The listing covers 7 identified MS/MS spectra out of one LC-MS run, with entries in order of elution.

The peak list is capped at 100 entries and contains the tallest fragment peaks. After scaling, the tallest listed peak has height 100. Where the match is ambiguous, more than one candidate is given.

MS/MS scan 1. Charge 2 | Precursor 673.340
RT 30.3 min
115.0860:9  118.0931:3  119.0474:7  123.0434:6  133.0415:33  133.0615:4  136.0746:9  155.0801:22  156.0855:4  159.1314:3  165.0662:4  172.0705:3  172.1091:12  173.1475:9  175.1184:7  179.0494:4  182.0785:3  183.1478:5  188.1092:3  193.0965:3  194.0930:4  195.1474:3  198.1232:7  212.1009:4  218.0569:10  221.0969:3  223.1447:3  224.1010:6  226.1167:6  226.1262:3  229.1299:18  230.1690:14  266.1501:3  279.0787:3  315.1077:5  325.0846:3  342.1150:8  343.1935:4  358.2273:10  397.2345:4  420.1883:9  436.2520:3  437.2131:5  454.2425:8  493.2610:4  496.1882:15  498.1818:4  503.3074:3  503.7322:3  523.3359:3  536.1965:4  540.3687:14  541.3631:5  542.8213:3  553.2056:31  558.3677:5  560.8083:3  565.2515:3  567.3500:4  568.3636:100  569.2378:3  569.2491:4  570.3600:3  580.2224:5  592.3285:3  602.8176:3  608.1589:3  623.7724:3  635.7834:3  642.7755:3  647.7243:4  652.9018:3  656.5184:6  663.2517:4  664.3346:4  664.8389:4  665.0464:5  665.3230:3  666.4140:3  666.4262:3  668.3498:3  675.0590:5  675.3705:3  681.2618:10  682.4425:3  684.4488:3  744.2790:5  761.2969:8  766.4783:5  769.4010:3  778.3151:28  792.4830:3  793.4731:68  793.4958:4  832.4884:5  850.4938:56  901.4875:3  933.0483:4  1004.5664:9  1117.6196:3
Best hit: (tmt)-QPLPQGPGC(cam)Y (confidence 99%)
Mods: a TMT 6/10/11-plex tag on the N-terminus and carbamidomethylation on C9 | Observed mass: 1344.665 Da | Residues whose order the peaks leave open: P2-L3, P7-G8
Annotation:
imm C(cam): 133.0415
imm Y: 136.0746
GP internal: 155.0801
GP internal 13C: 156.0855
y(1): 182.0785
PQ-CO internal: 198.1232
GPG internal: 212.1009
GC(cam) internal: 218.0569
PQ internal: 226.1167
whole tag: 230.1690
b(1): 358.2273
PLPQ internal: 436.2520
PQGPG internal: 437.2131
y(4): 496.1882
a(3): 540.3687
y(5): 553.2056
b(3): 568.3636
precursor-H2O^2: 664.3346
precursor-H2O^2 13C: 664.8389
y(6): 681.2618
y(7): 778.3151
b(5): 793.4731
b(6)-H2O: 832.4884
b(6): 850.4938
b(8): 1004.5664

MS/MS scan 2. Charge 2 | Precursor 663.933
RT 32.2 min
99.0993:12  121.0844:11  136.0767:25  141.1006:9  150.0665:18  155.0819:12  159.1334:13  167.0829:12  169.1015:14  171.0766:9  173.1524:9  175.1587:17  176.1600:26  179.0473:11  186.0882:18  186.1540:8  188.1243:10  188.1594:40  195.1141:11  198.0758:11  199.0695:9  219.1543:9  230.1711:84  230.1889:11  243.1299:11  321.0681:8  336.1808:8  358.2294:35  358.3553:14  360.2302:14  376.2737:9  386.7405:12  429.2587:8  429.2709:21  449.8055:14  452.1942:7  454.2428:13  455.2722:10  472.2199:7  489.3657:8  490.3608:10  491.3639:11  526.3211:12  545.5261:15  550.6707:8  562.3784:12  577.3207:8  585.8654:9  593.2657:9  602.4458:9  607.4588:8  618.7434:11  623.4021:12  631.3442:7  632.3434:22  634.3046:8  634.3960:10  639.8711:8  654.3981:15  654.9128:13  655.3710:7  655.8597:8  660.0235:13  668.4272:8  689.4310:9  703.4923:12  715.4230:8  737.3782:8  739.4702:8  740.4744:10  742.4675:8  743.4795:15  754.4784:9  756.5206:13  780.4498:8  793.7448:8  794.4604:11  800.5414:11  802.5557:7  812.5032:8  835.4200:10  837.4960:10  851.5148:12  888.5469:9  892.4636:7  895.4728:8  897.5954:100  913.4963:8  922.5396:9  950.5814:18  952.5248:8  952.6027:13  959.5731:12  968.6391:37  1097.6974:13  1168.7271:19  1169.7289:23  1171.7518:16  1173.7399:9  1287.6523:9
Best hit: (tmt)-QAPPTLLK(tmt) with an M+1 precursor (confidence 99%)
Mods: a TMT 6/10/11-plex tag on the N-terminus and a TMT 6/10/11-plex tag on K8 | Source protein: PKD_channel domain-containing protein (HaLaN_15122, A0A699ZGY4) | Residues: 75-82 | Observed mass: 1325.851 Da (M+1 peak) | Residues whose order the peaks leave open: none
Annotation:
whole tag: 230.1711
b(1): 358.2294
y(1): 376.2737
b(2): 429.2709
y(2): 489.3657
b(3): 526.3211
y(3): 602.4458
precursor-NH3^2: 654.9128
y(4): 703.4923
y(5): 800.5414
b(6): 837.4960
y(6): 897.5954
b(7): 950.5814
y(7): 968.6391

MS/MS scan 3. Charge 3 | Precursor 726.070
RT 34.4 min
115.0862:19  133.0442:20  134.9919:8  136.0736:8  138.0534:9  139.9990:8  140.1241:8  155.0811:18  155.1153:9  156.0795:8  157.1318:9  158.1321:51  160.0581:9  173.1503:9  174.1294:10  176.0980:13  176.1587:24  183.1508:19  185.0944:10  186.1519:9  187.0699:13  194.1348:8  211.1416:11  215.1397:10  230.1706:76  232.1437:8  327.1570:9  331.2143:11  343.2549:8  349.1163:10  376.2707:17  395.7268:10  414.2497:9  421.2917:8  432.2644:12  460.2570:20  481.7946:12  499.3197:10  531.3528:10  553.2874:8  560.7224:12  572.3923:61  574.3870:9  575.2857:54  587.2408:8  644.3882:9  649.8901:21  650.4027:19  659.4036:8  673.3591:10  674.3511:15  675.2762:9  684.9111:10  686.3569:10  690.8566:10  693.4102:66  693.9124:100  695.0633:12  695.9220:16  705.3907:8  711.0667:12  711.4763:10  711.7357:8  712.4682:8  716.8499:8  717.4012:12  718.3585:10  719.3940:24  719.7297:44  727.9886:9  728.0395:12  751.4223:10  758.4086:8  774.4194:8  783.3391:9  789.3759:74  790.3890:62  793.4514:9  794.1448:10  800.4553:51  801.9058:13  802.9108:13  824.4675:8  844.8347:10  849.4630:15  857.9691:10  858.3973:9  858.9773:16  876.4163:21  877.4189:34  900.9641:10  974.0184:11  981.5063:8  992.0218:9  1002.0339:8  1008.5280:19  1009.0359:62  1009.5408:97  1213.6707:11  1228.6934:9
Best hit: (tmt)-TEDVDSPLC(cam)SIRPVK(tmt) with an M+2 precursor (confidence 99%)
Mods: a TMT 6/10/11-plex tag on the N-terminus, carbamidomethylation on C9 and a TMT 6/10/11-plex tag on K15 | Observed mass: 2175.188 Da (M+2 peak) | Residues whose order the peaks leave open: P7-S10, I11-R12, P13-V14
Annotation:
whole tag: 230.1706
b(1): 331.2143
y(1): 376.2707
y(5)^2: 421.2917
a(2): 432.2644
b(2): 460.2570
y(3): 572.3923
b(3): 575.2857
y(9)^2: 649.8901
b(4): 674.3511
y(10)^2: 693.4102
y(10)^2 13C: 693.9124
y(4)-NH3: 711.4763
precursor-H2O^3: 719.3940
precursor-NH3^3: 719.7297
b(5): 789.3759
y(12)^2: 800.4553
b(12)^2: 801.9058
y(13)-NH3^2: 849.4630
y(13)^2: 857.9691
b(6)-H2O: 858.3973
b(6): 876.4163
b(6) 13C: 877.4189

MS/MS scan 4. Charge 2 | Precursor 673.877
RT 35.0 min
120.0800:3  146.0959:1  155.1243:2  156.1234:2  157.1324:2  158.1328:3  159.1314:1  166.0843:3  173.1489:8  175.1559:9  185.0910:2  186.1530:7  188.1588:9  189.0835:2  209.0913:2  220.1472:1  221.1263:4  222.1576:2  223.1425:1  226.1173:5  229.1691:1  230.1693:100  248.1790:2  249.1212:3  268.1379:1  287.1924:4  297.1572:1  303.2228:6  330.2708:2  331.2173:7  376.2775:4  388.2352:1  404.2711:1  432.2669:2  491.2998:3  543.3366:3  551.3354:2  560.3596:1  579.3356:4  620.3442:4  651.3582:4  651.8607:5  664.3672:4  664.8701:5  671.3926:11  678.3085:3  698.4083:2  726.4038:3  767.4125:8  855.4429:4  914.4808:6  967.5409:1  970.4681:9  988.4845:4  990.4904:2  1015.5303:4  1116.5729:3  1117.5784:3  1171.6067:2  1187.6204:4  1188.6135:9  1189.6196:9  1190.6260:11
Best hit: (tmt)-TTFFEDK(tmt) with an M+1 precursor (confidence 99%)
Mods: a TMT 6/10/11-plex tag on the N-terminus and a TMT 6/10/11-plex tag on K7 | Observed mass: 1345.739 Da (M+1 peak) | Residues whose order the peaks leave open: none
Annotation:
imm F: 120.0800
whole tag: 230.1693
a(1): 303.2228
b(1): 331.2173
y(1): 376.2775
a(2): 404.2711
b(2): 432.2669
y(2): 491.2998
a(3): 551.3354
b(3): 579.3356
y(3): 620.3442
precursor-H2O^2: 664.3672
precursor-NH3^2: 664.8701
a(4): 698.4083
b(4): 726.4038
y(4): 767.4125
b(5): 855.4429
y(5): 914.4808
b(6): 970.4681
y(6): 1015.5303

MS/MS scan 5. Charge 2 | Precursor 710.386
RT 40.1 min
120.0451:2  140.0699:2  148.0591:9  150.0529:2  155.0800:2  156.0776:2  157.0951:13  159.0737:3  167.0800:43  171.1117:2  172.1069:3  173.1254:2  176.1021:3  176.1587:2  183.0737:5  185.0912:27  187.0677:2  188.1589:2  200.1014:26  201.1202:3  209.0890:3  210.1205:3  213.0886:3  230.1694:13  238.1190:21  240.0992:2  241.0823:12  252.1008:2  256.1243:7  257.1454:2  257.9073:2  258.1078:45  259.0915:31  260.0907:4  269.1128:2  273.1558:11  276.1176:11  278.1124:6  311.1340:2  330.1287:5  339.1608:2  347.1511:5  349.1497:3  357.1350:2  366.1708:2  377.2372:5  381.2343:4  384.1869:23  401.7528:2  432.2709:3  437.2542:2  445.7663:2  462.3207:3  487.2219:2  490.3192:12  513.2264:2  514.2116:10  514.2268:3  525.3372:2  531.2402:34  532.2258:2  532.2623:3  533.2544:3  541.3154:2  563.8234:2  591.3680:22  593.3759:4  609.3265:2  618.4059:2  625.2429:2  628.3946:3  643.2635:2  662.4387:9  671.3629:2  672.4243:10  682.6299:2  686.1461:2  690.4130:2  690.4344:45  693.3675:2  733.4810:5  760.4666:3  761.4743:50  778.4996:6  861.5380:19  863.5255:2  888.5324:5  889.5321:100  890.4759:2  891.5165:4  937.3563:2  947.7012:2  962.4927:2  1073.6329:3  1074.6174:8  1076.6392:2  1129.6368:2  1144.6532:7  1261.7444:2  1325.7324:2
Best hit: (tmt)-FITVAQPSAQE (confidence 99%)
Mods: a TMT 6/10/11-plex tag on the N-terminus | Source protein: Eukaryotic translation initiation factor 3 subunit L (HaLaN_04407, A0A699YGM6) | Residues: 269-279 | Observed mass: 1418.757 Da | Residues whose order the peaks leave open: P7-S8
Annotation:
y(1): 148.0591
PS-CO internal: 157.0951
PS-H2O internal: 167.0800
VA internal: 171.1117
AQ-CO internal: 172.1069
PS internal: 185.0912
AQ internal: 200.1014
whole tag: 230.1694
y(2)-H2O: 258.1078
y(2)-NH3: 259.0915
y(2): 276.1176
y(3)-NH3: 330.1287
y(3): 347.1511
b(1): 377.2372
AQPS internal: 384.1869
a(2): 462.3207
b(2): 490.3192
y(5)-H2O: 513.2264
y(5)-NH3: 514.2116
y(5): 531.2402
b(3): 591.3680
a(4): 662.4387
b(4)-H2O: 672.4243
b(4): 690.4344
a(5): 733.4810
b(5): 761.4743
a(6): 861.5380
b(6): 889.5321
b(9): 1144.6532

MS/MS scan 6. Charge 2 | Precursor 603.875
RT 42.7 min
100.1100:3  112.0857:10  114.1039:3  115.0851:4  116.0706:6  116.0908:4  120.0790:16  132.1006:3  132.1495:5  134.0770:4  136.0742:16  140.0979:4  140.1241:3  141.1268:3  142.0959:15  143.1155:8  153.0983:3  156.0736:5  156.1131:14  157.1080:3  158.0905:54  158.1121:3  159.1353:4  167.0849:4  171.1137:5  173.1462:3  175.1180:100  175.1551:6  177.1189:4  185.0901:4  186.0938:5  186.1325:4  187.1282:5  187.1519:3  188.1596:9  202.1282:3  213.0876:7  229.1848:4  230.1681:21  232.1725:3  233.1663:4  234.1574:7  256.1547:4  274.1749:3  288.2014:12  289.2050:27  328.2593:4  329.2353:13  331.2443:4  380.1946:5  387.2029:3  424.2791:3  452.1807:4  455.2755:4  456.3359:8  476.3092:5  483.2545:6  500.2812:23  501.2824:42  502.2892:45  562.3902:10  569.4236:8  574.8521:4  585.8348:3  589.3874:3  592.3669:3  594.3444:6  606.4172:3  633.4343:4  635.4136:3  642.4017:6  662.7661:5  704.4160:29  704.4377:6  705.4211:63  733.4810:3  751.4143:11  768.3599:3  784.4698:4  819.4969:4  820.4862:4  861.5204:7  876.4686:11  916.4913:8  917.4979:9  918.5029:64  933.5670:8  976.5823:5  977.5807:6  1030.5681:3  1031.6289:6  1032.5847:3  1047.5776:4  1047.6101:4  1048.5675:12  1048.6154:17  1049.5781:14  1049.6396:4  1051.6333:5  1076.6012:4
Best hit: (tmt)-ILIYEAVR with an M+1 precursor (confidence 90%)
Mods: a TMT 6/10/11-plex tag on the N-terminus | Source protein: uracil phosphoribosyltransferase (HaLaN_09632, A0A699YTZ7) | Residues: 12-19 | Observed mass: 1205.735 Da (M+1 peak) | Residues whose order the peaks leave open: I1-L2, Y4-E5, A6-V7
Annotation:
imm R-NH3: 112.0857
imm Y: 136.0742
y(1)-H2O: 157.1080
y(1)-NH3: 158.0905
y(1): 175.1180
whole tag: 230.1681
b(2): 456.3359
b(3): 569.4236
b(5): 861.5204
b(7): 1031.6289

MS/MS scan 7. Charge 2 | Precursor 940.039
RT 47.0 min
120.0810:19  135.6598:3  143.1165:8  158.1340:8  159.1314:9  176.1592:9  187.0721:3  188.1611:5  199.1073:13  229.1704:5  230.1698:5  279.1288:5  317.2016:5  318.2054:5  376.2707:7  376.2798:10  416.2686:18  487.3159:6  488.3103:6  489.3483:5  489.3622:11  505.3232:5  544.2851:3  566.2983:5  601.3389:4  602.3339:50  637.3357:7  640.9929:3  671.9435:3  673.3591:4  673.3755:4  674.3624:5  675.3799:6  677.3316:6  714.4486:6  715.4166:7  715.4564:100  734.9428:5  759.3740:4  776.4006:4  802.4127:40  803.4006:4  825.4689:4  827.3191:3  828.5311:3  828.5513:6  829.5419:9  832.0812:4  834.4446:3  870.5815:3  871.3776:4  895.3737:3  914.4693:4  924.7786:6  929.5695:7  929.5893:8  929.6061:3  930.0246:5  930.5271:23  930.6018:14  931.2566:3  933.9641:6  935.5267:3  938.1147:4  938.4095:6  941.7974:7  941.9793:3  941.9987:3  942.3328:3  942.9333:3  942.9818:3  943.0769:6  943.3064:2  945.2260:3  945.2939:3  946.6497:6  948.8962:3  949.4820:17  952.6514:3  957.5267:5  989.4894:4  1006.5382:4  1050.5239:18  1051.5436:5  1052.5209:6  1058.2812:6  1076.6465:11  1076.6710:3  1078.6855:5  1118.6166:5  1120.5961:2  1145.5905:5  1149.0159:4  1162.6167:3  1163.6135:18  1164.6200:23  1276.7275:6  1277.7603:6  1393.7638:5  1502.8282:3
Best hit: (tmt)-SVADAEFTIPEIK(tmt) with an M+1 precursor (confidence 99%)
Mods: a TMT 6/10/11-plex tag on the N-terminus and a TMT 6/10/11-plex tag on K13 | Source protein: Large ribosomal subunit protein bL9c (HaLaN_07021, A0A699YN27) | Residues: 191-203 | Observed mass: 1878.063 Da (M+1 peak) | Residues whose order the peaks leave open: P10-E11
Annotation:
imm F: 120.0810
AD internal: 187.0721
whole tag: 230.1698
b(1): 317.2016
y(1): 376.2798
b(2): 416.2686
b(3): 487.3159
y(2): 489.3622
b(4): 602.3339
b(5): 673.3755
y(4): 715.4564
b(6): 802.4127
y(5): 828.5311
y(5) 13C: 829.5419
y(6): 929.5893
precursor-H2O^2: 930.5271
b(7): 949.4820
b(8): 1050.5239
y(7): 1076.6465
b(9)-H2O: 1145.5905
b(9): 1163.6135
b(9) 13C: 1164.6200
y(9): 1276.7275

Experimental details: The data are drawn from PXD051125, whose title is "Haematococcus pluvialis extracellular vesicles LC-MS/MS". The study profiles the proteins of extracellular vesicles isolated from the culture medium of the microalga Haematococcus pluvialis at three growth stages (green vegetative motile, green nonmotile, red nonmotile cyst), grown under high light and sodium acetate stress. Two biological replicates per stage were TMT-labelled, pooled, and fractionated by HPLC before LC-MS/MS. Proteins were digested with trypsin.